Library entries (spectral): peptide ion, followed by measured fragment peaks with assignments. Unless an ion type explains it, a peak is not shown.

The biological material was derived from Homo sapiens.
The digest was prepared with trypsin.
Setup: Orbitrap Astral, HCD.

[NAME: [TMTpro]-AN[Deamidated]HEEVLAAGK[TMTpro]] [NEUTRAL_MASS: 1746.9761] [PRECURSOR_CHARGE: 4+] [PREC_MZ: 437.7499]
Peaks
110.071: 13 immonium H
226.162: 13 y_1^2+
305.214: 13 cleaved tag
314.672: 16 b_3^2+
379.191: 34 b_4^2+
434.711: 6 b_5-H2O^2+
443.713: 100 b_5^2+
451.317: 24 y_1
491.277: 9 b_2
493.248: 50 b_6^2+
508.341: 42 y_2
549.789: 18 b_7^2+
579.378: 8 y_3
585.307: 11 b_8^2+
628.334: 5 b_3
650.410: 4 y_4
Conf.: 98%